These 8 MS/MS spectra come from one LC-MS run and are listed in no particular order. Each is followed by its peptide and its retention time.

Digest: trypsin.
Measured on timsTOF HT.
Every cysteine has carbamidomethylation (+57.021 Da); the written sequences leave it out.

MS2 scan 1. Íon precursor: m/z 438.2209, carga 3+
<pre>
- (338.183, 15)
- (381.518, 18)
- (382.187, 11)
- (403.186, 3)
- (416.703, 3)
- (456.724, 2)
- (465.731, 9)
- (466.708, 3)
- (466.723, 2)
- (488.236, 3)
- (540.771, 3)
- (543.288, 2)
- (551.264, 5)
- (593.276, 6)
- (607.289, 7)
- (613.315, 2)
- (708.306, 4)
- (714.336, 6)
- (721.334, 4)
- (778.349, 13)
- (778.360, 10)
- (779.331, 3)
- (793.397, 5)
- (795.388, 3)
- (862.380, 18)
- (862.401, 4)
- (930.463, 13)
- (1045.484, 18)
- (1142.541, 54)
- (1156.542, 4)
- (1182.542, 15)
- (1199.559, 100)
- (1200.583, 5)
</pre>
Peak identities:
y2 338.183
y6 793.397
y7 930.463
y7^2 465.731
y8 1045.484
y9 1142.541
y9^3 381.518
y10 1199.559
b6 607.289
b9^2 488.236
y7-H2O^2 456.724
y10-NH3 1182.542
PDHSR internal 593.276
Plausible peptides: {"LGPDHSRPDYR": "99%"}
RT: 26.9 min

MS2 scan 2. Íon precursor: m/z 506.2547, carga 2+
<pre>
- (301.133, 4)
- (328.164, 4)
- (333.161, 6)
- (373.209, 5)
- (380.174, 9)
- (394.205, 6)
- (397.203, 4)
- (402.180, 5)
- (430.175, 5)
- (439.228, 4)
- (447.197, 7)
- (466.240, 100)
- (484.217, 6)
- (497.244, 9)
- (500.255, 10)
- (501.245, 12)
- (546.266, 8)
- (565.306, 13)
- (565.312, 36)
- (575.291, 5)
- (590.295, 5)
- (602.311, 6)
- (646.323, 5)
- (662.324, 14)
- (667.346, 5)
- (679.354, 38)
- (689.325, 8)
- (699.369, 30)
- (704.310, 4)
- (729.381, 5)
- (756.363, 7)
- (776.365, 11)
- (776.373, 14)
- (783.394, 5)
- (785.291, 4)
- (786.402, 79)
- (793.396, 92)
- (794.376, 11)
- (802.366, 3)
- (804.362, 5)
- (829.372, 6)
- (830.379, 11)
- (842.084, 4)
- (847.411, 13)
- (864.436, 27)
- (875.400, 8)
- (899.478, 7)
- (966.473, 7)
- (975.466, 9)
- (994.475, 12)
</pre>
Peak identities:
y4 466.240
y5 565.312
y6 679.354
y7 793.396
y7^2 397.203
y8 864.436
b3 333.161
b4 447.197
b5 546.266
y6-NH3 662.324
y7-NH3 776.365
y8-NH3 847.411
b4-NH3 430.175
precursor-H2O^2 497.244
NNV internal 328.164
Plausible peptides: {"FANNVGYAR": "99%"}
RT: 35.8 min

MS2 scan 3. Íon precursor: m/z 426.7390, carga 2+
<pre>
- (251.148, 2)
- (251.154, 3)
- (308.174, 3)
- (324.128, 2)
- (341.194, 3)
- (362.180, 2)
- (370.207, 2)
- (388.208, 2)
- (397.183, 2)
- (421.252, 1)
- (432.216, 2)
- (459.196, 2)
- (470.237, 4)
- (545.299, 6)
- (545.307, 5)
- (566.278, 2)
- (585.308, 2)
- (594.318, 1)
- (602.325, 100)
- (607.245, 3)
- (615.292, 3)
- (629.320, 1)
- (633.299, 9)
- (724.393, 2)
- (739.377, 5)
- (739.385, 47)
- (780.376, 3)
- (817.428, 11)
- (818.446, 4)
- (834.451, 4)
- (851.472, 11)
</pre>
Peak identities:
y3 432.216
y4 545.307
y5 602.325
y6 739.385
b2 251.148
b3 308.174
b4 421.252
y5-NH3 585.308
Plausible peptides: {"LHGLQER": "95%"}
RT: 24.3 min

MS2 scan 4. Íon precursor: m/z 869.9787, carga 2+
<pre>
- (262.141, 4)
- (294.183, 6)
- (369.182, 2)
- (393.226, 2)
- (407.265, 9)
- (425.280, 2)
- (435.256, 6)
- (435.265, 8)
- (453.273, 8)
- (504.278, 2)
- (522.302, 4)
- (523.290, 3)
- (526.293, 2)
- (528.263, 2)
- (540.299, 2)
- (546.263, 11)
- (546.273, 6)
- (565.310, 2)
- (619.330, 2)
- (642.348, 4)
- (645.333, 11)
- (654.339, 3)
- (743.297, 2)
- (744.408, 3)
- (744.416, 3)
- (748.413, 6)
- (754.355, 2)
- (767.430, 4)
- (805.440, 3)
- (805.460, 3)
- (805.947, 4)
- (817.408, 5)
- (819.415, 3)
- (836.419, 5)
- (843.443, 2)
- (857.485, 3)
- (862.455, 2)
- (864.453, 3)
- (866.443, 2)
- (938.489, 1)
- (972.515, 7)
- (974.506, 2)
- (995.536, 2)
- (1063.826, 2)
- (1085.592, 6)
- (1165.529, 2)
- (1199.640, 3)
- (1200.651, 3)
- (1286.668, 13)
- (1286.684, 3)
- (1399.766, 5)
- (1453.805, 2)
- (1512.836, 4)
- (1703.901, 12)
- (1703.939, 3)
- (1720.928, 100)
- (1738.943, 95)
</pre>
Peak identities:
y2 262.141
y4 546.263
y5 645.333
y6 744.408
y7 857.485
y8 972.515
y9 1085.592
y10 1199.640
y11 1286.668
y12 1399.766
y13 1512.836
y14^2 805.460
b4 453.273
b5 540.299
b6 654.339
b7 767.430
b9 995.536
y4-H2O 528.263
y13-NH3^2 748.413
b4-H2O 435.256
b8-H2O 864.453
precursor 1738.943
y10 M+1 1200.651
Plausible peptides: {"EPLISNIDLVVHFDK": "99%"}
RT: 84.2 min

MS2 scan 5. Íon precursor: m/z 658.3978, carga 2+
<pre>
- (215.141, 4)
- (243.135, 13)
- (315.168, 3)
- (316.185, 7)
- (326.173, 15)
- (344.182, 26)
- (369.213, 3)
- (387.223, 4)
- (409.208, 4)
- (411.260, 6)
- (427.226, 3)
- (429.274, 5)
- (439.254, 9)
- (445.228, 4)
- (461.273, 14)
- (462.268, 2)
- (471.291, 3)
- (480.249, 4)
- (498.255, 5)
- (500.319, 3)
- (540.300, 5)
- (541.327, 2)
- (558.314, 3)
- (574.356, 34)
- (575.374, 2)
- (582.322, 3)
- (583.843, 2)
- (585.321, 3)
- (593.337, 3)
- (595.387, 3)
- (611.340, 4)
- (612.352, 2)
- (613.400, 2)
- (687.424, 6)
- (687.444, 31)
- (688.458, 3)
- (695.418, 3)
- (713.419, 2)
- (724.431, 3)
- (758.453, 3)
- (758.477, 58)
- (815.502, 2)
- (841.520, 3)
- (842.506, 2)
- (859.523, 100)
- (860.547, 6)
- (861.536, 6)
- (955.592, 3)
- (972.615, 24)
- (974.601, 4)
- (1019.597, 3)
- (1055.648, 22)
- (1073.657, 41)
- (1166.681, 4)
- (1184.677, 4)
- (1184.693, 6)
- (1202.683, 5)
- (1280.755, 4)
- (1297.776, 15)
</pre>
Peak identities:
y4 461.273
y5 574.356
y6 687.444
y7 758.477
y8 859.523
y9 972.615
y10 1073.657
y11 1202.683
b2 243.135
b3 344.182
b5 558.314
y8-H2O 841.520
y8-NH3 842.506
y9-NH3 955.592
y10-H2O 1055.648
y11-H2O 1184.693
y11-NH3^2 593.337
b3-H2O 326.173
b4-H2O 439.254
b5-H2O 540.300
b6-H2O 611.340
b7-H2O 724.431
a2 215.141
a3 316.185
LNS internal 315.168
TLTA internal 387.223
ETLT internal 445.228
Plausible peptides: {"LETLTAILNSLK": "99%"}
RT: 95.9 min

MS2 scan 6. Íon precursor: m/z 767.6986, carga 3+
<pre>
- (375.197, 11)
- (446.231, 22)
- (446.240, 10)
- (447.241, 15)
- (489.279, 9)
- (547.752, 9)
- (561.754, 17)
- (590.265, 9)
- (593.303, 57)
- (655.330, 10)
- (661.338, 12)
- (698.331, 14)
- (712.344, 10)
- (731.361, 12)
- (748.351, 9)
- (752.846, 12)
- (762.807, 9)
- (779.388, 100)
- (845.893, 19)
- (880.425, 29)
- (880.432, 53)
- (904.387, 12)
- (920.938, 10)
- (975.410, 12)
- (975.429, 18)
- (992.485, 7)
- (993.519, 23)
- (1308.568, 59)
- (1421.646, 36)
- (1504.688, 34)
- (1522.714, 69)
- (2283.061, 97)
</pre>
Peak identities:
y3 375.197
y4 446.240
y5 593.303
y6 779.388
y7 880.432
y8 993.519
b8 904.387
b9 975.429
b10^2 561.754
b11^2 590.265
b12 1308.568
b13 1421.646
b14 1522.714
b14-H2O 1504.688
b14-H2O^2 752.846
b15-H2O^2 845.893
Plausible peptides: {"DAVFHNYGAFGELTWFAAER": "99%"}
RT: 92.2 min

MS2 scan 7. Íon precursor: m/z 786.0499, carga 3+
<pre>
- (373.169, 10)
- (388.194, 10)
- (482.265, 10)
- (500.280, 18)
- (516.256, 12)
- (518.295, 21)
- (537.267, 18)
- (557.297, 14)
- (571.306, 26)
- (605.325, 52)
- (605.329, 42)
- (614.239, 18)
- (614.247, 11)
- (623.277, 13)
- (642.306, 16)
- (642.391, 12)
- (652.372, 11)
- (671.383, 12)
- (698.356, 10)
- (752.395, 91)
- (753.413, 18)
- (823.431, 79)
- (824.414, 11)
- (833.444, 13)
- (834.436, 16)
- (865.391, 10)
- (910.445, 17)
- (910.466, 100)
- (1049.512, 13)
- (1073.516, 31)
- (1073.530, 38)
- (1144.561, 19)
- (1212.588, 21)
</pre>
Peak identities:
y4 518.295
y5 605.325
y6 752.395
y7 823.431
y8 910.466
y9 1073.530
y9^2 537.267
y10 1144.561
b5 500.280
b6 571.306
b8 833.444
b10 1049.512
b11 1212.588
b5-H2O 482.265
b7-H2O 652.372
Plausible peptides: {"ALSDLAVYSEYAYSAFSETLR": "99%"}
RT: 103.0 min

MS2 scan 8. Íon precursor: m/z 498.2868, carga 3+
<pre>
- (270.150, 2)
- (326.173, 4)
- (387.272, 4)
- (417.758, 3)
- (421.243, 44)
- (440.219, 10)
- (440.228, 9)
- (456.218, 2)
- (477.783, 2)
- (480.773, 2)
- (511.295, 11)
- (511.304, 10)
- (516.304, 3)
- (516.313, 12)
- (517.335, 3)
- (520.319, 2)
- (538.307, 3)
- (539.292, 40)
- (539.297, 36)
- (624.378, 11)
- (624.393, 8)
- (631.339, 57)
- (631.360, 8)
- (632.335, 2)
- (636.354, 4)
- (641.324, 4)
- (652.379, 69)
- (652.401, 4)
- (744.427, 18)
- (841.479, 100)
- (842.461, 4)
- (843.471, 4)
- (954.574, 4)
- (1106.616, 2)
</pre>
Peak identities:
y3 387.272
y4 516.313
y5 631.339
y6 744.427
y7 841.479
y7^2 421.243
y8 954.574
y8^2 477.783
b4 440.228
b5 539.292
b5^2 270.150
b6 652.379
PLD internal 326.173
Plausible peptides: {"RPEGVLPLDELVR": "99%"}
RT: 72.1 min